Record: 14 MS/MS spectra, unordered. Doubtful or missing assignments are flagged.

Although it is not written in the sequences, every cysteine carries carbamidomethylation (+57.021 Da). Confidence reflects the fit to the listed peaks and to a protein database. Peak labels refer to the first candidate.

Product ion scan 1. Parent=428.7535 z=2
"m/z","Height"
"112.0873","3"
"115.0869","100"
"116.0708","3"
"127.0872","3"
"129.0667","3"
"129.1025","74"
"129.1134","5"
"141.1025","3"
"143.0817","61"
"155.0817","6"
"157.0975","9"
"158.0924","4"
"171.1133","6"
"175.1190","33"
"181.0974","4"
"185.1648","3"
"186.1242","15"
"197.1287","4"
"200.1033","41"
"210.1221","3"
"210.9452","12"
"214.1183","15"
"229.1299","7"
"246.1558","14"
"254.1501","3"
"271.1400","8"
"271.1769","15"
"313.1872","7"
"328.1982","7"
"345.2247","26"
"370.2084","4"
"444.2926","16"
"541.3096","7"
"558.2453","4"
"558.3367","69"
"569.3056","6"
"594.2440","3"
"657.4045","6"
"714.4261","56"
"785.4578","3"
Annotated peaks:
- a2, 115.0869
- int(GV-CO), 129.1025
- y5, 558.3367
- b2, 143.0817
- y7, 714.4261
- b3, 200.1033
- y1, 175.1190
- y3, 345.2247
- y4, 444.2926
- int(VN), 214.1183
- int(VN-CO), 186.1242
- y2, 246.1558
- int(GV), 157.0975
- int(GVN), 271.1400
- y5-NH3, 541.3096
- y3-NH3, 328.1982
- int(VNV), 313.1872
- y2-NH3, 229.1299
- y6, 657.4045
- int(VA), 171.1133
- immonium R, 129.1134
- y1-NH3, 158.0924
- int(GVNV), 370.2084
- immonium R-NH3, 112.0873
- y8, 785.4578
- int(AG), 129.0667
Assignment: AAGVNVVAR
Match confidence: firm
Modified residues: none
Calculated monoisotopic mass: 855.4926 Da
Measured neutral mass: 855.492 Da

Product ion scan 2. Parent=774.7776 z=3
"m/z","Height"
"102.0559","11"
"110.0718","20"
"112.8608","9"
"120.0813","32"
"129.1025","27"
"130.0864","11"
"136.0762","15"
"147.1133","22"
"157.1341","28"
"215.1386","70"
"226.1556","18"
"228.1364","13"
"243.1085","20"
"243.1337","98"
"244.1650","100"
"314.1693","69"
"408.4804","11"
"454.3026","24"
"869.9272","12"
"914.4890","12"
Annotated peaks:
- y2, 244.1650
- b2, 243.1337
- a2, 215.1386
- b3, 314.1693
- y1-H2O, 129.1025
- y4, 454.3026
- y1, 147.1133
- immonium H, 110.0718
- int(NQ), 243.1085
- y2-H2O, 226.1556
- immonium E, 102.0559
- y1-NH3, 130.0864
Assignment: IEALNQDPNIHGILVQLPLPK
Match confidence: good
Modified residues: none
Calculated monoisotopic mass: 2321.3107 Da
Measured neutral mass: 2321.311 Da

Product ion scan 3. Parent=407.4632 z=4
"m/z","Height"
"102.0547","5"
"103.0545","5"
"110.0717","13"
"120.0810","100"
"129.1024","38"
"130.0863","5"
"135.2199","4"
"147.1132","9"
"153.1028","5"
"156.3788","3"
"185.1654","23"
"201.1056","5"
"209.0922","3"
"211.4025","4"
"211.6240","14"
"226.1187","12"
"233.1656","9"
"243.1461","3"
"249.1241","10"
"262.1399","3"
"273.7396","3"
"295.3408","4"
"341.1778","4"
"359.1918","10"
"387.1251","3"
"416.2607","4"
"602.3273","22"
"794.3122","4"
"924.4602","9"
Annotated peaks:
- immonium F, 120.0810
- y1-H2O, 129.1024
- immonium H, 110.0717
- y3, 359.1918
- a2, 233.1656
- y8, 924.4602
- y1, 147.1132
- y1-NH3, 130.0863
- immonium E, 102.0547
- y3-H2O, 341.1778
- b2-H2O, 243.1461
- y2, 262.1399
Assignment: IFEANKPMLSHPDK
Match confidence: good
Modified residues: none
Calculated monoisotopic mass: 1625.8236 Da
Measured neutral mass: 1625.824 Da

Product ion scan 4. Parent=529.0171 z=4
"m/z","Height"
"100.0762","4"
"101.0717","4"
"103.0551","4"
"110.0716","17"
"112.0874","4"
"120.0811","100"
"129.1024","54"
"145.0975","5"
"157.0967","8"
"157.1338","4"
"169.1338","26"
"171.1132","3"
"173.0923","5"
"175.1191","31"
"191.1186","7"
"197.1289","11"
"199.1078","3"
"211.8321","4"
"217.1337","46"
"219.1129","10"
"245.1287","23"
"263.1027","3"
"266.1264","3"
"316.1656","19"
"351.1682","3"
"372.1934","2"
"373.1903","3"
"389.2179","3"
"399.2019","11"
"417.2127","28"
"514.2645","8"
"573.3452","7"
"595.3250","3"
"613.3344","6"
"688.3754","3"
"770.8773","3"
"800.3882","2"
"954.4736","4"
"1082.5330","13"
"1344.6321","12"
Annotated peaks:
- immonium F, 120.0811
- a2, 129.1024
- int(PF-CO), 217.1337
- y1, 175.1191
- int(PFAT), 417.2127
- int(VP-CO), 169.1338
- int(PF), 245.1287
- int(PFA), 316.1656
- immonium H, 110.0716
- y9, 1082.5330
- y11, 1344.6321
- int(VP), 197.1289
- int(FA), 219.1129
- int(DEIR), 514.2645
- b2, 157.0967
- int(FA-CO), 191.1186
- y4, 573.3452
- int(PFATPV), 613.3344
- int(AT), 173.0923
- int(AT-CO), 145.0975
- immonium R-NH3, 112.0874
- y7, 954.4736
- int(FD), 263.1027
- int(TP-CO), 171.1132
- int(TP), 199.1078
- y5, 688.3754
- y13^2, 770.8773
- int(GAH), 266.1264
- y6-NH3, 800.3882
Assignment: GVPFATPVFDGAHEDEIRR
Match confidence: good
Modified residues: none
Calculated monoisotopic mass: 2112.0389 Da
Measured neutral mass: 2112.039 Da

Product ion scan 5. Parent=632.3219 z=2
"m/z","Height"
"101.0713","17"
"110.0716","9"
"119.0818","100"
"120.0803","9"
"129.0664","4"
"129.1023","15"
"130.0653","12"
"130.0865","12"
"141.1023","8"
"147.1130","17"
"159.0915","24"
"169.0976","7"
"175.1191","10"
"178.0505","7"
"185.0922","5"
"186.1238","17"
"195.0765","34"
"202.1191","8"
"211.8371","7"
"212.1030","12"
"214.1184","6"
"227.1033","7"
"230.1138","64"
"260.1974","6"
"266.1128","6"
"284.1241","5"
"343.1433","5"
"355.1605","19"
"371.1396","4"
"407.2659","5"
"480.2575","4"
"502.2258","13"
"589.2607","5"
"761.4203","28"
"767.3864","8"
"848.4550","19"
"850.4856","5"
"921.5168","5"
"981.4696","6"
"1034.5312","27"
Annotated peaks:
- b2, 230.1138
- y6, 761.4203
- y8, 1034.5312
- immonium W, 159.0915
- y7, 848.4550
- int(PEQ), 355.1605
- y1, 147.1130
- immonium Q, 101.0713
- y1-H2O, 129.1023
- b2-H2O, 212.1030
- y1-NH3, 130.0865
- immonium F, 120.0803
- a2, 202.1191
- y2, 260.1974
- y3, 407.2659
Assignment: TQWSPEQFIK
Match confidence: firm
Modified residues: none
Calculated monoisotopic mass: 1262.6295 Da
Measured neutral mass: 1262.629 Da

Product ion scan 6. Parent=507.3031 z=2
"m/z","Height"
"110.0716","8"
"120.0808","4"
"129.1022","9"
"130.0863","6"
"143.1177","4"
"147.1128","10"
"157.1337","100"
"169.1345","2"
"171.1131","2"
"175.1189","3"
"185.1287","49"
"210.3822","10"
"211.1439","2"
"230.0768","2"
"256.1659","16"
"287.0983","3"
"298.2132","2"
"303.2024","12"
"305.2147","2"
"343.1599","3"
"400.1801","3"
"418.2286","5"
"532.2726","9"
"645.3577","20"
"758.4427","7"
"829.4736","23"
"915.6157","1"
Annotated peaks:
- a2, 157.1337
- b2, 185.1287
- y8, 829.4736
- y6, 645.3577
- b3, 256.1659
- y3, 303.2024
- y1, 147.1128
- y1-H2O, 129.1022
- y5, 532.2726
- y7, 758.4427
- y1-NH3, 130.0863
- y4, 418.2286
- int(NDG), 287.0983
- int(LNDG), 400.1801
- int(LND), 343.1599
- int(ND), 230.0768
- int(LAI), 298.2132
Assignment: ALAILNDGVK
Match confidence: firm
Modified residues: none
Calculated monoisotopic mass: 1012.5917 Da
Measured neutral mass: 1012.592 Da

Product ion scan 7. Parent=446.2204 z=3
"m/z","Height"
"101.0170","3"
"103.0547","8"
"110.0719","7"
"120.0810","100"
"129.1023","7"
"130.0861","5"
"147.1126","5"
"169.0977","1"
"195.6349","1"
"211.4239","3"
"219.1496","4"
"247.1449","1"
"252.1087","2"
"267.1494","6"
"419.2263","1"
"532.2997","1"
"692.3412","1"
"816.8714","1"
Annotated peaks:
- immonium F, 120.0810
- immonium H, 110.0719
- y1-H2O, 129.1023
- a2, 267.1494
- y1, 147.1126
- y1-NH3, 130.0861
- int(FV-CO), 219.1496
- int(NH), 252.1087
- y6, 692.3412
- int(FV), 247.1449
- y4, 419.2263
- y5, 532.2997
Assignment: FFVNHCINSAK
Match confidence: good
Modified residues: only the fixed ones
Calculated monoisotopic mass: 1335.6394 Da
Measured neutral mass: 1335.639 Da

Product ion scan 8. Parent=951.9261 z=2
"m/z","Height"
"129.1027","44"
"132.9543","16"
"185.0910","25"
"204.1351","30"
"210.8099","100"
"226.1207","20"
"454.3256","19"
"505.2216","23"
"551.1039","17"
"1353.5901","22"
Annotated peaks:
- y1-H2O, 129.1027
- y2, 204.1351
- b2-H2O, 185.0910
- y5, 505.2216
- y12, 1353.5901
Assignment: TTTM(+15.99)VFCEAEIVDADGK
Match confidence: tentative
Measured neutral mass: 1901.838 Da

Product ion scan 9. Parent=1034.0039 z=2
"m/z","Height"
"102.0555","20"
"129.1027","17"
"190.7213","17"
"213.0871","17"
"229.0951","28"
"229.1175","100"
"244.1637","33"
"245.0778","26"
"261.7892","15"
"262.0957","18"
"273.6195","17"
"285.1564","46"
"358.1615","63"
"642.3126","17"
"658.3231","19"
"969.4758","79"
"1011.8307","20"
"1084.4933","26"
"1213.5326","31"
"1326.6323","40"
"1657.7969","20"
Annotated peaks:
- b2, 229.1175
- y8, 969.4758
- b3, 358.1615
- int(NGL), 285.1564
- y11, 1326.6323
- y2, 244.1637
- y10, 1213.5326
- int(DE), 245.0778
- y9, 1084.4933
- immonium E, 102.0555
- y5, 658.3231
- int(DP), 213.0871
- y1-H2O, 129.1027
Assignment: LDEVNGLLEDPDVWNNPK
Match confidence: good
Modified residues: none
Calculated monoisotopic mass: 2065.9956 Da
Measured neutral mass: 2065.993 Da

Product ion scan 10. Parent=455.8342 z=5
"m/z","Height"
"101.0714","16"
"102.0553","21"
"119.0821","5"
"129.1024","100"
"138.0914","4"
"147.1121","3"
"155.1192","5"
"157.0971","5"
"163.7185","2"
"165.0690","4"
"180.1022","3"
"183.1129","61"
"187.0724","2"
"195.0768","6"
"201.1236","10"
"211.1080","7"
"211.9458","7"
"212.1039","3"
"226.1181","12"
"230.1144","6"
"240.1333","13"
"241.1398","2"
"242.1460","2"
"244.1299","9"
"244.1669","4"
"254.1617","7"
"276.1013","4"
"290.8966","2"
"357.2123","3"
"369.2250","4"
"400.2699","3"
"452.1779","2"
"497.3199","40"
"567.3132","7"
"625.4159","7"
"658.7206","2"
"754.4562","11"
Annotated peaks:
- y1-H2O, 129.1024
- y4, 497.3199
- a1, 102.0553
- immonium Q, 101.0714
- y6, 754.4562
- a2, 201.1236
- b5-H2O, 567.3132
- b2-H2O, 211.1080
- y5, 625.4159
- y2, 244.1669
- y6-NH3^2, 369.2250
- int(DKI), 357.2123
- y3, 400.2699
- y1, 147.1121
Assignment: EVDKIM(+15.99)TQM(+15.99)QEGVEKPRPK
Match confidence: good
Modified residues: oxidation on M6 and oxidation on M9
Calculated monoisotopic mass: 2274.1348 Da
Measured neutral mass: 2274.135 Da

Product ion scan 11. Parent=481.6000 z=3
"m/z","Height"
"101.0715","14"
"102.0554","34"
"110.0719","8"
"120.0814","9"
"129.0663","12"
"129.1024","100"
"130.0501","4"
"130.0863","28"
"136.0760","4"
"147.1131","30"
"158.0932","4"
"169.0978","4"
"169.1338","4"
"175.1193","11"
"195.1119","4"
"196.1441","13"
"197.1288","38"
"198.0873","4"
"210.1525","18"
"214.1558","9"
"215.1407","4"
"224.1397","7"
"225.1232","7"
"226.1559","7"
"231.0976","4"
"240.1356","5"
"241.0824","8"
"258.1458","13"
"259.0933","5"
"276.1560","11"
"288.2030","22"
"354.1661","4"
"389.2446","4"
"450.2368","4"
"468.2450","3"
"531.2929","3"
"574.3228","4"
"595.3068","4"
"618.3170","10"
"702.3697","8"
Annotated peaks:
- y1-H2O, 129.1024
- immonium E, 102.0554
- y1, 147.1131
- y1-NH3, 130.0863
- a1, 101.0715
- y2-H2O, 258.1458
- y2, 276.1560
- a2, 214.1558
- y6, 702.3697
- b2-H2O, 224.1397
- b2-NH3, 225.1232
- b5-H2O, 595.3068
- b3-NH3, 354.1661
- y5, 574.3228
- y3, 389.2446
Assignment: QLEELKQNALEK
Match confidence: good
Modified residues: none
Calculated monoisotopic mass: 1441.7777 Da
Measured neutral mass: 1441.778 Da

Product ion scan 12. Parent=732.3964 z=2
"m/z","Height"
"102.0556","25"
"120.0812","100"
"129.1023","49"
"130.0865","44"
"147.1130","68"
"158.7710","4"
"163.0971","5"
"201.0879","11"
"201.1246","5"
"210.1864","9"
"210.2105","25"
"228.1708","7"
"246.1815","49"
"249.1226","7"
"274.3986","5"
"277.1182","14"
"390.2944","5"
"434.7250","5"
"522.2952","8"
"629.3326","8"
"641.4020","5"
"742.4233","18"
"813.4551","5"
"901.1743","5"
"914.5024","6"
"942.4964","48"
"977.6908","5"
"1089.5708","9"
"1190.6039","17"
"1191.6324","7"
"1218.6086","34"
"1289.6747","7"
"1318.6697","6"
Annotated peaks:
- immonium F, 120.0812
- y1, 147.1130
- y2, 246.1815
- y1-H2O, 129.1023
- b9, 942.4964
- y1-NH3, 130.0865
- b11, 1218.6086
- immonium E, 102.0556
- b7, 742.4233
- int(EF), 277.1182
- int(AE), 201.0879
- b10, 1089.5708
- y4, 522.2952
- b6, 629.3326
- y12-H2O, 1289.6747
- y2-H2O, 228.1708
- int(EF-CO), 249.1226
- a9, 914.5024
- b8, 813.4551
Assignment: RATQTAIAEFEVK
Match confidence: firm
Modified residues: none
Calculated monoisotopic mass: 1462.7780 Da
Measured neutral mass: 1462.778 Da

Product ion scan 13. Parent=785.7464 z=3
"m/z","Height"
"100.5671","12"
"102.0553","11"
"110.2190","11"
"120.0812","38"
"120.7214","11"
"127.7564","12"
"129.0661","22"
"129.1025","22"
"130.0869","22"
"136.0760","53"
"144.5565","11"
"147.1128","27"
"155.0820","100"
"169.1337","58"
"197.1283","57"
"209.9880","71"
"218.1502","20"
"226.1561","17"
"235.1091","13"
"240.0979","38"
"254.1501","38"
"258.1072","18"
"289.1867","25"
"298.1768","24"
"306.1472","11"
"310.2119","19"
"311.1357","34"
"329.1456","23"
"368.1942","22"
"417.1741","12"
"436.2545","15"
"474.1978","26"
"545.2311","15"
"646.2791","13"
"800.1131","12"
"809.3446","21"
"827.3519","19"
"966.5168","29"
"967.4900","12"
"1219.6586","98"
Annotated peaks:
- int(PG), 155.0820
- y12, 1219.6586
- int(PV-CO), 169.1337
- int(PV), 197.1283
- immonium Y, 136.0760
- int(PGV), 254.1501
- b2-H2O, 240.0979
- immonium F, 120.0812
- b3-H2O, 311.1357
- y9, 966.5168
- y1, 147.1128
- b4-H2O, 474.1978
- y3, 289.1867
- int(TPV), 298.1768
- b3, 329.1456
- y1-H2O, 129.1025
- y1-NH3, 130.0869
- int(PGVN), 368.1942
- b7-H2O, 809.3446
- y2, 218.1502
- b7, 827.3519
- int(PVI), 310.2119
- b2, 258.1072
- y4, 436.2545
- b5-H2O, 545.2311
- int(AY), 235.1091
- a1, 102.0553
Assignment: EQAYAYTPVIPGVNTTTLFAAK
Match confidence: good
Modified residues: none
Calculated monoisotopic mass: 2354.2158 Da
Measured neutral mass: 2354.217 Da

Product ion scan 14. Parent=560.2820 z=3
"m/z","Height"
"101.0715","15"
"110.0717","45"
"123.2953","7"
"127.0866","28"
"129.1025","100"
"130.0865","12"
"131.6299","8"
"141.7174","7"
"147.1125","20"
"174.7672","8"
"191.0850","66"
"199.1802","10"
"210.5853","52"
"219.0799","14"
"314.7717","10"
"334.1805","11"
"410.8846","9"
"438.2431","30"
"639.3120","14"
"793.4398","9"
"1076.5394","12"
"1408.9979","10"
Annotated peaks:
- y1-H2O, 129.1025
- a2, 191.0850
- immonium H, 110.0717
- y4, 438.2431
- y1, 147.1125
- immonium Q, 101.0715
- b2, 219.0799
- y1-NH3, 130.0865
- y11, 1076.5394
- y8, 793.4398
Assignment: M(+15.99)AQGAKPGEGGQLPGHK
Match confidence: good
Modified residues: oxidation on M1
Calculated monoisotopic mass: 1677.8257 Da
Measured neutral mass: 1677.824 Da

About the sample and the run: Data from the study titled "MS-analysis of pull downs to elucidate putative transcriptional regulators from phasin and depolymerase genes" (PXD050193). The sample was obtained from Cupriavidus necator H16. The proteins were cleaved with trypsin. The instrument in this experiment was Q Exactive HF. Peaks come from MaxQuant's processed lists, in which most multiply charged fragments are given as 1+.